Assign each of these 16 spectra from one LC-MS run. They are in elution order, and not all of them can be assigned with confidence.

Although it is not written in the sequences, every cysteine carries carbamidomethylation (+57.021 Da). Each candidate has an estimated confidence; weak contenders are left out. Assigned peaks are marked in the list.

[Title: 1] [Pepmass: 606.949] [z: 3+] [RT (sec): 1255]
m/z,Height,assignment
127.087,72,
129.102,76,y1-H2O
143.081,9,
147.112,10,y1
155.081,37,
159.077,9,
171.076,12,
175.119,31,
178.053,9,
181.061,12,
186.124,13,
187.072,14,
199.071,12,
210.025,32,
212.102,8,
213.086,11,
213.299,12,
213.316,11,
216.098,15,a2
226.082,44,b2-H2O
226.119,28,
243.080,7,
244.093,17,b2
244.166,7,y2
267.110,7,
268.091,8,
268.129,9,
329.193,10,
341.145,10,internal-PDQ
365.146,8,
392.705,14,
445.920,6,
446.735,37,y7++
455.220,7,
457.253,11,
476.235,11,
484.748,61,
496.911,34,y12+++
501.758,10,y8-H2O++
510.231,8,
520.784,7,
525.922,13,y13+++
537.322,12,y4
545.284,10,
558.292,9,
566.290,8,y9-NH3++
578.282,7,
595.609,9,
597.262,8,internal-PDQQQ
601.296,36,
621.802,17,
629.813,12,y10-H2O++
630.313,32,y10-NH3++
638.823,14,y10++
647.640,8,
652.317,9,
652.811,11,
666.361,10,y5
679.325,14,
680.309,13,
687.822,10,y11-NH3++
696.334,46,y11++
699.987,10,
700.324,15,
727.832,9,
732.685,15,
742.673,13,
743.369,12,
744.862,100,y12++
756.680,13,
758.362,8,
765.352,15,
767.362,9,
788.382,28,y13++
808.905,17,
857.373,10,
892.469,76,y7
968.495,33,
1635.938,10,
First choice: ENSPDQQQPEEHRPK
Reliability: very high, 99%
Calculated mass: 1817.8293 Da; Matched intensity: 43%; Bond coverage: 9 of 14

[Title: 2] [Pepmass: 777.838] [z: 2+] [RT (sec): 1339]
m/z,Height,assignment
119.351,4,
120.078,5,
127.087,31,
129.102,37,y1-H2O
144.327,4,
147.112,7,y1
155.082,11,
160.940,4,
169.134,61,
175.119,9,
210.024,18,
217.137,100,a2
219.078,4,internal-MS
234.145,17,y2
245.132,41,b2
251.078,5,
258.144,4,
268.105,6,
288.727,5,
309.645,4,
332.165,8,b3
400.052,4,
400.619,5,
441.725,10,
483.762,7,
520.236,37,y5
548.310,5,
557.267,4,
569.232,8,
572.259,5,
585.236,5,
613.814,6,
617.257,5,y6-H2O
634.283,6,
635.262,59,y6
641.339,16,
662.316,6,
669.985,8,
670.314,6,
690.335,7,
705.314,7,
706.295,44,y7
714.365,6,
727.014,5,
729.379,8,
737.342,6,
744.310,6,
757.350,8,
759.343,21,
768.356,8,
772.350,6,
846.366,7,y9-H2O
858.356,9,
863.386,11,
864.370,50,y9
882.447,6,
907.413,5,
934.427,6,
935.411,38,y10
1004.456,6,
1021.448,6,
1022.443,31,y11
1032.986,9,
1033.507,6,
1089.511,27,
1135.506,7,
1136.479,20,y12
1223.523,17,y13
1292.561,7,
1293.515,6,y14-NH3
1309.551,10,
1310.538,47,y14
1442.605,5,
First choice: IMSSNSASAAN[Deamidated]GNDSK
Reliability: very high, 99%
Calculated mass: 1553.6628 Da; Matched intensity: 55%; Bond coverage: 11 of 15

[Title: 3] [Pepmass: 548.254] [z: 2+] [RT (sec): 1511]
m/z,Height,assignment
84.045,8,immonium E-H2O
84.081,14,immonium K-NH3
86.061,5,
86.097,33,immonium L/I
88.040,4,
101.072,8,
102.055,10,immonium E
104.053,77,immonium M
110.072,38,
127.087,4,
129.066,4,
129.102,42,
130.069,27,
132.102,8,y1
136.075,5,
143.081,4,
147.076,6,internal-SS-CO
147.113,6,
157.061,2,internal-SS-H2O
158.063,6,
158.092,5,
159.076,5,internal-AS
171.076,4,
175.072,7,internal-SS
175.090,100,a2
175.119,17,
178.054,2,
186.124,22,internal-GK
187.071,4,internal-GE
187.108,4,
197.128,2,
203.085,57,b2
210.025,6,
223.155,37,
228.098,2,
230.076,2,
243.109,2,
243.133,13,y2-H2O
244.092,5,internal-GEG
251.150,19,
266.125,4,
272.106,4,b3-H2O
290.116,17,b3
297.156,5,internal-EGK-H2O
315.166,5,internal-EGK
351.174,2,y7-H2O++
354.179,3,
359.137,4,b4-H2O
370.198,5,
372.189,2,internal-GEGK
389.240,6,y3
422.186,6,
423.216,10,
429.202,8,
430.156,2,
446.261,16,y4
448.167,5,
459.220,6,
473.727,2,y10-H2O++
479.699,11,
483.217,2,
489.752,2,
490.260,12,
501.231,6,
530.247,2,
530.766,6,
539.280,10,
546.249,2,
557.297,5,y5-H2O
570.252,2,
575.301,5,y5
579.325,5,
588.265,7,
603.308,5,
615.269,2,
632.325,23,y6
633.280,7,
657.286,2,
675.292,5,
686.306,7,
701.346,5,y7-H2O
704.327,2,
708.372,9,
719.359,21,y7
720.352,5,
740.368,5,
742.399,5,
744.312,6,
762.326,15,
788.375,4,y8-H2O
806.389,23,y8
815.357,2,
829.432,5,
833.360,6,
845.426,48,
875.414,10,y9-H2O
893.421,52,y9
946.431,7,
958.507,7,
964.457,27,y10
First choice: MASSSGEGKEL
Reliability: very high, 99%
Calculated mass: 1094.4914 Da; Matched intensity: 54%; Bond coverage: 9 of 10

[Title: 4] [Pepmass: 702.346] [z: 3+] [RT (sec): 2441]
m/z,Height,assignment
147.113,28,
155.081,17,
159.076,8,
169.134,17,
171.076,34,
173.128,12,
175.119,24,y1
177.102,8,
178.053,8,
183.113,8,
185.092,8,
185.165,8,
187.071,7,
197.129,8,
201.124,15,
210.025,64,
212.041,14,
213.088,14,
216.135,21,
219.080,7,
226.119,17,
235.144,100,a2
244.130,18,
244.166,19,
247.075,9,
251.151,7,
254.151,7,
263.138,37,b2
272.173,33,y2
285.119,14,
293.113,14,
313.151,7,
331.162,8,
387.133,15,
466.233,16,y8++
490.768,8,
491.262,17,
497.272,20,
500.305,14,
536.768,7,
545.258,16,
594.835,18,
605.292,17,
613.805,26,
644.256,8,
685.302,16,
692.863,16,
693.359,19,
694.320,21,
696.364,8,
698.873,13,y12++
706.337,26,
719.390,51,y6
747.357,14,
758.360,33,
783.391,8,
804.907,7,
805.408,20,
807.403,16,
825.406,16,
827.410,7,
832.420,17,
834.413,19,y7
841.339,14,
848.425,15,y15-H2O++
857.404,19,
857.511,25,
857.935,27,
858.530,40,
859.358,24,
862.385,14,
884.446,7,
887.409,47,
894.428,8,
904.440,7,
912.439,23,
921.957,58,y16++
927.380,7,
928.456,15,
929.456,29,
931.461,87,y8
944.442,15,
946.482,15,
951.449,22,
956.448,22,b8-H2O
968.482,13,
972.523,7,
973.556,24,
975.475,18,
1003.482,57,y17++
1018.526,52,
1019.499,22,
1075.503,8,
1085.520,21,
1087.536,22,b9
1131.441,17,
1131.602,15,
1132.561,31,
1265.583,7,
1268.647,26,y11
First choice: VYETTDKHLSPDGQYVPR
Reliability: very high, 99%
Calculated mass: 2104.0225 Da; Matched intensity: 29%; Bond coverage: 10 of 17

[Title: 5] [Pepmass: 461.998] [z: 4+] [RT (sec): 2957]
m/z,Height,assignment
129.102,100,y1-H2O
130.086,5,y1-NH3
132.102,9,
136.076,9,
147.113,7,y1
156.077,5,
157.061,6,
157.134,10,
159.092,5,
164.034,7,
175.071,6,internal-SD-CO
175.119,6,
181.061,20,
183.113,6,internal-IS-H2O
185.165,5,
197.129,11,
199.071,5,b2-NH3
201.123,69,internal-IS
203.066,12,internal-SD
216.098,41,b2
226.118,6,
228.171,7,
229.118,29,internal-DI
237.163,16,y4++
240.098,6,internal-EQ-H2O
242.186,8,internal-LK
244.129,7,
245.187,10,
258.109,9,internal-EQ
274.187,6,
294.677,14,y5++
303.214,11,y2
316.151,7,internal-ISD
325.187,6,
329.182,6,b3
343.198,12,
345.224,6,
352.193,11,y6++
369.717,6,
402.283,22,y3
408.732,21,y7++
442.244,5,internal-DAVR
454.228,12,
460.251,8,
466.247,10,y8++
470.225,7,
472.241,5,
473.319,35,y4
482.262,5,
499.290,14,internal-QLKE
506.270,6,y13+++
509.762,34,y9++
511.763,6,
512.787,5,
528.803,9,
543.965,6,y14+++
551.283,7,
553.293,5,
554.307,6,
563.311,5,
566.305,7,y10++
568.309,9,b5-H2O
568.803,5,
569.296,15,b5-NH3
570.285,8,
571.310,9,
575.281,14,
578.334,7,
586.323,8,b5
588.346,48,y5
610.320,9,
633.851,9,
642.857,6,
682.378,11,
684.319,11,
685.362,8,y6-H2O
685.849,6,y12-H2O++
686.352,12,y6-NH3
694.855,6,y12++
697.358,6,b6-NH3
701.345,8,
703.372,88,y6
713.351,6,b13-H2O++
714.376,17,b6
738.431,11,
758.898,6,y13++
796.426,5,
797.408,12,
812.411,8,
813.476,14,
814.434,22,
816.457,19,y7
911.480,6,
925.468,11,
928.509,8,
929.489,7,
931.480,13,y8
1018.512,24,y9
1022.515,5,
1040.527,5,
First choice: SQLKEQISDIDDAVRK
Reliability: very high, 99%
Calculated mass: 1843.9640 Da; Matched intensity: 64%; Bond coverage: 14 of 15

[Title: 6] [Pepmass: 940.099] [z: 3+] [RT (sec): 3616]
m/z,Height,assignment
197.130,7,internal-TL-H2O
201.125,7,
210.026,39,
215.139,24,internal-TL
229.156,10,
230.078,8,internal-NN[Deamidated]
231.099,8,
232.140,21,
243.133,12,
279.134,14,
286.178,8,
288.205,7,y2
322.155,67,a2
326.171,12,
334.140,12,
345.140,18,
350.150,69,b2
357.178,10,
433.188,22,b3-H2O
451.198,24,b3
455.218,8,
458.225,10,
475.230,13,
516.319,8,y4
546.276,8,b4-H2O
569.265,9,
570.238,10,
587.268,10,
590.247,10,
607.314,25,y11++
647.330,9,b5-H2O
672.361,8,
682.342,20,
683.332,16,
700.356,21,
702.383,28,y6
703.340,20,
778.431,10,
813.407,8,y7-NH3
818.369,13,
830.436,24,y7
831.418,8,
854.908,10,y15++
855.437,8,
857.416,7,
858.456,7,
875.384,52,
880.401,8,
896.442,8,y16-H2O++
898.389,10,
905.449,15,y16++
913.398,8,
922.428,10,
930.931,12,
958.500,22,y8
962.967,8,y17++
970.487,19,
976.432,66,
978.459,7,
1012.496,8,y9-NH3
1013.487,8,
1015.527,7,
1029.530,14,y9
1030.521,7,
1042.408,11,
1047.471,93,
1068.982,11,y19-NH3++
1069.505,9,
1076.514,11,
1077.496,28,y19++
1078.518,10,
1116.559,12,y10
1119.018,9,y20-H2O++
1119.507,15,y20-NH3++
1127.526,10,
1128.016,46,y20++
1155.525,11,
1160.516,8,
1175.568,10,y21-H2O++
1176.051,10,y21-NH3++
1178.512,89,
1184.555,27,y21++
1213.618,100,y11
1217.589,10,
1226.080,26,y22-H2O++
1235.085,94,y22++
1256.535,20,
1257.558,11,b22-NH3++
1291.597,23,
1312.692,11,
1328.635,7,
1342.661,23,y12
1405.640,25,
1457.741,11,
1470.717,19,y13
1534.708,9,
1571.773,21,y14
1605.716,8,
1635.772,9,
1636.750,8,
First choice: YWTLTNN[Deamidated]DTHTQEPSAQQGEEVLR
Reliability: low, 55%
Other contenders: YWTLTN[Deamidated]NDTHTQEPSAQQGEEVLR [low, 45%]
The site of the modification is ambiguous.

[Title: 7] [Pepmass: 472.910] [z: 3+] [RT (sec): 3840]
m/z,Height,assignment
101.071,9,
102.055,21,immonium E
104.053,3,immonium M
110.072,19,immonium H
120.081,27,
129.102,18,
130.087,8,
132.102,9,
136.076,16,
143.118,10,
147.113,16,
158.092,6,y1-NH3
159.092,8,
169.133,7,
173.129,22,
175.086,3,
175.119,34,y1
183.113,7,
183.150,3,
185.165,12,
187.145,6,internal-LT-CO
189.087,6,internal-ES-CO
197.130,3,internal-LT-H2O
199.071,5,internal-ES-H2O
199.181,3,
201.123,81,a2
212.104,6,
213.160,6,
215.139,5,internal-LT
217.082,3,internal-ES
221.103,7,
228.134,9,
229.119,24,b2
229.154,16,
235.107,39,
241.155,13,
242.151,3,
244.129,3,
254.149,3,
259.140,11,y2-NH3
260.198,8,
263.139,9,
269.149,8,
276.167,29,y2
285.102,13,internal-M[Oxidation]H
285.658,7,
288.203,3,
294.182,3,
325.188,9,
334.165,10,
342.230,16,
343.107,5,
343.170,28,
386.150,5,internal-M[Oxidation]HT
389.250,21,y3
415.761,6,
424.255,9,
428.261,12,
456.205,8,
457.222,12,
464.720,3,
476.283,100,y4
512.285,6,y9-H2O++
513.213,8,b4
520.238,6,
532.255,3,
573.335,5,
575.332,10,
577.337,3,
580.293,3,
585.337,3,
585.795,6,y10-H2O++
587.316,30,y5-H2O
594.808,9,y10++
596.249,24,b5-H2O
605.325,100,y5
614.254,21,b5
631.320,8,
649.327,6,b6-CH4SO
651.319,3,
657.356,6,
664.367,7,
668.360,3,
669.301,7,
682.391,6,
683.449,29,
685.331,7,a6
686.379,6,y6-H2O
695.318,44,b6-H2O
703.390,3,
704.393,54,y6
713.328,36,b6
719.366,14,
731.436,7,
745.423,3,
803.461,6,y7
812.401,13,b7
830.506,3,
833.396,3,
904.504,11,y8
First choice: DLM[Oxidation]HTVVESLTR
Reliability: very high, 99%
Calculated mass: 1415.7079 Da; Matched intensity: 58%; Bond coverage: 9 of 11

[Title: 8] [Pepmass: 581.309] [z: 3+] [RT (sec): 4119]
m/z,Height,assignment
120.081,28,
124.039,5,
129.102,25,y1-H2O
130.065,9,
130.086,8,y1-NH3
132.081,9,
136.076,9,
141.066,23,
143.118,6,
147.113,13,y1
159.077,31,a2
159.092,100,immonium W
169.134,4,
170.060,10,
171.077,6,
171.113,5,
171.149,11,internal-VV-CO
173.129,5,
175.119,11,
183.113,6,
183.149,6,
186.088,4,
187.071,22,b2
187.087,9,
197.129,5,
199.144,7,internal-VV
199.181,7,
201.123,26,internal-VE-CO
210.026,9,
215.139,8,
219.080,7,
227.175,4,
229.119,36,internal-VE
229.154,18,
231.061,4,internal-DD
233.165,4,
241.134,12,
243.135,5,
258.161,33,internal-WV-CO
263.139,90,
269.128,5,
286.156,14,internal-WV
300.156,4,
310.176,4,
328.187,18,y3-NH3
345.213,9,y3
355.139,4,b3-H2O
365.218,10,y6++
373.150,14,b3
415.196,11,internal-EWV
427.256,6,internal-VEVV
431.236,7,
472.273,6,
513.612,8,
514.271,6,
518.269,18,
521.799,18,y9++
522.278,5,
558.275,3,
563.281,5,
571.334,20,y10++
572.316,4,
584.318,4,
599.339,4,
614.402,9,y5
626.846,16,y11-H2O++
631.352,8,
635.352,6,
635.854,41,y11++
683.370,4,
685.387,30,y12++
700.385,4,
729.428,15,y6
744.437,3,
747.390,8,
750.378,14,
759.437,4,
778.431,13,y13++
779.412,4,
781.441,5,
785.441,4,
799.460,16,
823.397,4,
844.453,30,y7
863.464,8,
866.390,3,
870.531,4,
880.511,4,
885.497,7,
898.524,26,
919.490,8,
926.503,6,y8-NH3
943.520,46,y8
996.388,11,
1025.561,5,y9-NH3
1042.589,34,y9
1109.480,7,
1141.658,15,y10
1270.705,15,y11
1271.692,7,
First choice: GEWVEVVVDDRLPTK
Reliability: very high, 99%
Calculated mass: 1740.9046 Da; Matched intensity: 55%; Bond coverage: 11 of 14

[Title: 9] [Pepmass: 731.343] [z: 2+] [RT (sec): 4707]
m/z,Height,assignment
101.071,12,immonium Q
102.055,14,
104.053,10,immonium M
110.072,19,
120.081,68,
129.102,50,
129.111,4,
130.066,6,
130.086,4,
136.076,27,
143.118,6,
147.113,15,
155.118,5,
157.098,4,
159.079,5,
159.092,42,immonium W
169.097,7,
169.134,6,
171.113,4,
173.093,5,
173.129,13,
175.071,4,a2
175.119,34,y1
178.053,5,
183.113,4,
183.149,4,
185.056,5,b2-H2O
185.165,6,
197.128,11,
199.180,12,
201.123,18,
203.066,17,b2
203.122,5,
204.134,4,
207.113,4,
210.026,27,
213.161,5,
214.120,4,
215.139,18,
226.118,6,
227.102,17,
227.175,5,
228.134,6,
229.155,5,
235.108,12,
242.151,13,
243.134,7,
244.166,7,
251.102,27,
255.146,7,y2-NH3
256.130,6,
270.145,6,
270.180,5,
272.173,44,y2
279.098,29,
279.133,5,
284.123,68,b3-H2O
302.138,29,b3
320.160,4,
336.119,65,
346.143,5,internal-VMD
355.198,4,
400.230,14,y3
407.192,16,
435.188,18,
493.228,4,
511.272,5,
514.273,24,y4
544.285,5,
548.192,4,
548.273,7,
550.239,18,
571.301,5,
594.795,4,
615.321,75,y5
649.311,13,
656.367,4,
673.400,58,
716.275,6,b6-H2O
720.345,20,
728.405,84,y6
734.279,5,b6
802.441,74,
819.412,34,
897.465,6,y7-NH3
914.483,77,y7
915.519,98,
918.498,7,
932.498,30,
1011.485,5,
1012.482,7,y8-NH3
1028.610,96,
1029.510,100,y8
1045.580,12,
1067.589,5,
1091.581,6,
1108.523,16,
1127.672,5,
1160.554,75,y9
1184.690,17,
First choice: DSVMDWLTNQPR
Reliability: very high, 99%
Calculated mass: 1460.6718 Da; Matched intensity: 38%; Bond coverage: 10 of 11

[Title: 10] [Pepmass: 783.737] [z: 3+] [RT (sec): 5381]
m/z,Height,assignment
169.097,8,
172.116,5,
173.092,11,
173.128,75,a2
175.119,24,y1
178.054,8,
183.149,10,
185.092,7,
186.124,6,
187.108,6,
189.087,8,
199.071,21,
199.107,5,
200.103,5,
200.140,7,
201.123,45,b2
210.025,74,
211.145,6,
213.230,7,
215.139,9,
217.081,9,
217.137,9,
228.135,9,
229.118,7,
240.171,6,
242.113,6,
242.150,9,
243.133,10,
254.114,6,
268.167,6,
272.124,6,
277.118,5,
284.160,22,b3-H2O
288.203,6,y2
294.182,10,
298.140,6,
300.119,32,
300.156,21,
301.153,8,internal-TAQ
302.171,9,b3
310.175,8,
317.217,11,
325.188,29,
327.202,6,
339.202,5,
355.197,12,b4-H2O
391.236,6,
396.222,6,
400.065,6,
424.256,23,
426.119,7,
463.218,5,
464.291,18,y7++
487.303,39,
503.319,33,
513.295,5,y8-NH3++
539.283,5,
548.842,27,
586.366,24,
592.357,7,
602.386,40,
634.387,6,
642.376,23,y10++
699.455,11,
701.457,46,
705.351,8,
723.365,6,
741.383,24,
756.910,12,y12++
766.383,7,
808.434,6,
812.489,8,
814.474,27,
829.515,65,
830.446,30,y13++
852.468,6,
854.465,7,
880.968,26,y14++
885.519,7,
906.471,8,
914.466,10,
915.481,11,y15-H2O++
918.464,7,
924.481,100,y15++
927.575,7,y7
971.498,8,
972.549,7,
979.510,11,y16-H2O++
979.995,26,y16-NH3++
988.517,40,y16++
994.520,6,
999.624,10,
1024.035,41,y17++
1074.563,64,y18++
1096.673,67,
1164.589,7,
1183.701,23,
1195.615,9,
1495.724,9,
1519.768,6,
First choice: SITAQSTFNDLQDLREQILR as its M+1 isotope
Reliability: high, 90%
Calculated mass: 2347.2132 Da; Matched intensity: 37%; Bond coverage: 11 of 19

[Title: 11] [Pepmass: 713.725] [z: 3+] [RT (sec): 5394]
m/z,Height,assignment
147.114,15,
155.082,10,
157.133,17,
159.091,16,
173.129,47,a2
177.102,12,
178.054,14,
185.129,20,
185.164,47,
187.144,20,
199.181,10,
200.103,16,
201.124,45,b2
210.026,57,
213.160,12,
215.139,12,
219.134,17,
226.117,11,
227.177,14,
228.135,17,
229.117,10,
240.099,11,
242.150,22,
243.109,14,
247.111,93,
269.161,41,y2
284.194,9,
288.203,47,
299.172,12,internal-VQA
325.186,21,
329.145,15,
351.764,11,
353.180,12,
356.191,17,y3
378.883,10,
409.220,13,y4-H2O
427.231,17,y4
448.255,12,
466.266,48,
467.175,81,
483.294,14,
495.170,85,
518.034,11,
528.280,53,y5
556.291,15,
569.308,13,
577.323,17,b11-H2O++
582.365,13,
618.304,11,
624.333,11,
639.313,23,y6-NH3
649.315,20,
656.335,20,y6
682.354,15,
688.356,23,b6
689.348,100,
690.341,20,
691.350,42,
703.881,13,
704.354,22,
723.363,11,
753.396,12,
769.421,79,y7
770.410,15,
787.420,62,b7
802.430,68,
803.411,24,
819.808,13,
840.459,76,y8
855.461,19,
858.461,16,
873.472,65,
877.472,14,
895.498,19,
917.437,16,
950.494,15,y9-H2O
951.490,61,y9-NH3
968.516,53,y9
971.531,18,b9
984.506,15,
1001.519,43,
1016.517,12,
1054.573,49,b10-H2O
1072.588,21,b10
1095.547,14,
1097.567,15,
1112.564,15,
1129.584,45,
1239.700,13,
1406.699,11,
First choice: LSKEETVLATVQALQTASHL
Reliability: very high, 99%
Calculated mass: 2138.1583 Da; Matched intensity: 32%; Bond coverage: 13 of 19

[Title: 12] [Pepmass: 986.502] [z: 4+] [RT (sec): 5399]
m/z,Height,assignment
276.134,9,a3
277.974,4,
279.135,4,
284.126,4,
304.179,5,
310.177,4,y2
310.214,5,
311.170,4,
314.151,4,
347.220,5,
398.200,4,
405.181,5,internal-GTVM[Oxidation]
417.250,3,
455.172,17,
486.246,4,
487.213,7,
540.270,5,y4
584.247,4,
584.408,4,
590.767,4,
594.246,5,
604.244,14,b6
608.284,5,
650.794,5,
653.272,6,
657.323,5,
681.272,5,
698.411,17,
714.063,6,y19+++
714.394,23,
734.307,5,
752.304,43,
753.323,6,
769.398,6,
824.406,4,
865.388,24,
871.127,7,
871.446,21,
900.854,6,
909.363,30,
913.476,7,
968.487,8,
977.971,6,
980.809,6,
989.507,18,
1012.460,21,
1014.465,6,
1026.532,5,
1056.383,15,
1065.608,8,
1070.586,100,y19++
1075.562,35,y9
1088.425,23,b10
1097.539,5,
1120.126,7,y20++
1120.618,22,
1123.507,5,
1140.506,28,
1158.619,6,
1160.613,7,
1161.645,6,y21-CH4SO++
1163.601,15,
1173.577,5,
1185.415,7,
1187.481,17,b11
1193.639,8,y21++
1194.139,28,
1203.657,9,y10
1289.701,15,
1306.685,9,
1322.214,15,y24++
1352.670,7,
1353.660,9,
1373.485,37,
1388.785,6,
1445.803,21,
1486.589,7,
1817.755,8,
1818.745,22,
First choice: MTAQGDPEEEVIGTVM[Oxidation]VPGSQNNLLLKPLLPDTEYK
Reliability: high, 90%
Calculated mass: 3941.9642 Da; Matched intensity: 28%; Bond coverage: 11 of 35

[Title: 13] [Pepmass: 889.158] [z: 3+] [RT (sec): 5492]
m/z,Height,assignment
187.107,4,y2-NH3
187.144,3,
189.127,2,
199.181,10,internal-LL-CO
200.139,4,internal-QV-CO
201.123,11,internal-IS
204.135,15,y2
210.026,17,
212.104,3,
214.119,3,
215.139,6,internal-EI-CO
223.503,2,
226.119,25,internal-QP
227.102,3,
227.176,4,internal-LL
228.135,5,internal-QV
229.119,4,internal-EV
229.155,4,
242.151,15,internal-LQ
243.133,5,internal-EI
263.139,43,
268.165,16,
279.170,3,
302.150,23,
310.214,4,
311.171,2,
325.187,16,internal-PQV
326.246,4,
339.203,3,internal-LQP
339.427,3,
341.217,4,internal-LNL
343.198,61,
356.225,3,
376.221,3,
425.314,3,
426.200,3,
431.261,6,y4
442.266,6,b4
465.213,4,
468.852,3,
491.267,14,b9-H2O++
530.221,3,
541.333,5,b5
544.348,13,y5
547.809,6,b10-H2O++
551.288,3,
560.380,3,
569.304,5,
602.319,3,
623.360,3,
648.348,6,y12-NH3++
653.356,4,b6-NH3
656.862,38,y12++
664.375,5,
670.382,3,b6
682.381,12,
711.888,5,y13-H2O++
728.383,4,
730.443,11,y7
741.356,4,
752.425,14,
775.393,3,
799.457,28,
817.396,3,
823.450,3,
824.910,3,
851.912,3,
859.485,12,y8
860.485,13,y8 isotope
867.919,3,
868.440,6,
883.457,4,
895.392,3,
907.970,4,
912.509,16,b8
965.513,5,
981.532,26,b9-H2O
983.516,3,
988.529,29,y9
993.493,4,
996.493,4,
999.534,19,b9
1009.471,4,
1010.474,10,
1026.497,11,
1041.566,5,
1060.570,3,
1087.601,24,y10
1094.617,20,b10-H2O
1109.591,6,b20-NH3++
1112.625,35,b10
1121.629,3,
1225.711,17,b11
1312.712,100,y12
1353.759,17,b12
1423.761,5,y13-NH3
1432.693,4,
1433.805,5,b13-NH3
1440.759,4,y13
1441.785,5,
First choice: ALKEVEEISLLQPQVEESVLNLGK
Reliability: very high, 99%
Calculated mass: 2664.4586 Da; Matched intensity: 60%; Bond coverage: 15 of 23

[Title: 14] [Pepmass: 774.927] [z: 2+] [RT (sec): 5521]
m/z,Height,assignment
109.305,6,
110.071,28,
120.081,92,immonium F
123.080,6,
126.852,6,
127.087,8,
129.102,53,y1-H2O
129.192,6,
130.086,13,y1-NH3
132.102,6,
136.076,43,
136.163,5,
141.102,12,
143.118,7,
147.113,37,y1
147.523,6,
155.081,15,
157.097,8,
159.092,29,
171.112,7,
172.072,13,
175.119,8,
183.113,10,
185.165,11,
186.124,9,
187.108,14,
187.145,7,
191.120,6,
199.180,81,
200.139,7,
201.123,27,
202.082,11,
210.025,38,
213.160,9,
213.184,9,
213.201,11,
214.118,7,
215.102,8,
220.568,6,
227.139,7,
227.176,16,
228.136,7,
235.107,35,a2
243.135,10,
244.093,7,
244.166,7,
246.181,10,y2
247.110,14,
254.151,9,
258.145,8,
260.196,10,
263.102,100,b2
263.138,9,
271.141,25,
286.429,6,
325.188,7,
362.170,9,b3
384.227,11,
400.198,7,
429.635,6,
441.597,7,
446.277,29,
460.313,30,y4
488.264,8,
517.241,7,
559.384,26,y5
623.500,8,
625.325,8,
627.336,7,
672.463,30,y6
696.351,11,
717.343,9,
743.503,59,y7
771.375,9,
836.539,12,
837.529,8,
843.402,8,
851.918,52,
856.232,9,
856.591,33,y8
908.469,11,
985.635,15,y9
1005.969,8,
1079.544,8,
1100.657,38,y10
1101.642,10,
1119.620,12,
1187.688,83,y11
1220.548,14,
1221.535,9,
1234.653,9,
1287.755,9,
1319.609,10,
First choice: FN[Deamidated]VSDELALVTIVK
Reliability: very high, 99%
Calculated mass: 1547.8447 Da; Matched intensity: 41%; Bond coverage: 11 of 13

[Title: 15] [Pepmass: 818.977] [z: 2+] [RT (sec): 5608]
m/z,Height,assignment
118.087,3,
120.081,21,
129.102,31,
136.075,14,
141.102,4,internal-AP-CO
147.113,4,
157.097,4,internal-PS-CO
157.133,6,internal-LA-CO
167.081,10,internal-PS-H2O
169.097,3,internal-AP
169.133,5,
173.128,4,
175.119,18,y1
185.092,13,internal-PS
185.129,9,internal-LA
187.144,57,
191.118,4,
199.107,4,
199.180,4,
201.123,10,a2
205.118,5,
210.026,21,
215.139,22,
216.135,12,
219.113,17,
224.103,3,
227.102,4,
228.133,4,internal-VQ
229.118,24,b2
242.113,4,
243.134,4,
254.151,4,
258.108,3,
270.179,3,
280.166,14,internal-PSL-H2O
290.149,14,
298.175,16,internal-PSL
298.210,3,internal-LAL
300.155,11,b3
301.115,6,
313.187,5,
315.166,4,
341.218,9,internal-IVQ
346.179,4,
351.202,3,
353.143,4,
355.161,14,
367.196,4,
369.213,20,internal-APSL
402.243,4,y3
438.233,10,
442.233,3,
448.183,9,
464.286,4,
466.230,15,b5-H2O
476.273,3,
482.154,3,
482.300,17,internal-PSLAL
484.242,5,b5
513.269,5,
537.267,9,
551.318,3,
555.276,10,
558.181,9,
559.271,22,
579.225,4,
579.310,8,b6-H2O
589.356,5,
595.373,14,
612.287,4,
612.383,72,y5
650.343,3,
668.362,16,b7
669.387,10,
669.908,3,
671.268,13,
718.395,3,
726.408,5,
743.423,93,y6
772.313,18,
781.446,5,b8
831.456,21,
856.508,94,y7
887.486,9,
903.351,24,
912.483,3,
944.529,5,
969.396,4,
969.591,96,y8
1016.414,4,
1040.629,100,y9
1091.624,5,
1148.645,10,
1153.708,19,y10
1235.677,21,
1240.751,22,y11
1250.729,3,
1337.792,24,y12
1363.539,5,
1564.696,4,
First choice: IDAPSLALIMPIVQR
Reliability: very high, 99%
Calculated mass: 1635.9382 Da; Matched intensity: 56%; Bond coverage: 11 of 14

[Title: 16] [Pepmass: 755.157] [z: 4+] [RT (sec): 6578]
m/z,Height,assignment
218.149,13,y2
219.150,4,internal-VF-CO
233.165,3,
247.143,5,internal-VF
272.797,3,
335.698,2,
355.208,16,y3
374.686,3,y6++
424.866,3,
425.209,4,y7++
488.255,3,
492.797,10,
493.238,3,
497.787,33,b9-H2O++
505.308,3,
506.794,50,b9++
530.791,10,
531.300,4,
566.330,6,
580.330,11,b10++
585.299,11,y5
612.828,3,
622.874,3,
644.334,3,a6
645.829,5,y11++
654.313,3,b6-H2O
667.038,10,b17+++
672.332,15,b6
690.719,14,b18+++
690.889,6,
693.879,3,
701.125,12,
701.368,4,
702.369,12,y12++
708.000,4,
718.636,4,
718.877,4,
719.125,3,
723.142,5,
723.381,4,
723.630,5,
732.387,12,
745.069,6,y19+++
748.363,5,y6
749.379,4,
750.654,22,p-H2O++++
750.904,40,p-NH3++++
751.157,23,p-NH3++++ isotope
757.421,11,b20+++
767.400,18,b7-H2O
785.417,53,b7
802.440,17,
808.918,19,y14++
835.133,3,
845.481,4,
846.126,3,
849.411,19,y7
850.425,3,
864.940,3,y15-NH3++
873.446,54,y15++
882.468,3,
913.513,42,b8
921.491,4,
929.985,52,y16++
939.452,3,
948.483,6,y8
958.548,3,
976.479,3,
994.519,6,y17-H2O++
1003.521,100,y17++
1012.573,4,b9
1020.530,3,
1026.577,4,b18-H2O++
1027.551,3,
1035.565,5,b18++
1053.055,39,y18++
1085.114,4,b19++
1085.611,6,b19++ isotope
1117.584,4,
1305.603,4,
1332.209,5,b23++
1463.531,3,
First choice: EETRGVLKVFLENVIRDAVTYTEHAK
Reliability: very high, 99%
Calculated mass: 3016.5982 Da; Matched intensity: 80%; Bond coverage: 16 of 25

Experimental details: This one is from Homo sapiens. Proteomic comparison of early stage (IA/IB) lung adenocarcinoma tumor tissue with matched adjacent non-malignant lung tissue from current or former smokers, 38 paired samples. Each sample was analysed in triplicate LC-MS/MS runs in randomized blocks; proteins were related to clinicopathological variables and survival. Sample details: material: lung tissue; clinical group: lung adenocarcinoma tumor; method: nanoLC-MS/MS, Q Exactive Plus, data-dependent, label-free. Peptides were fragmented with HCD.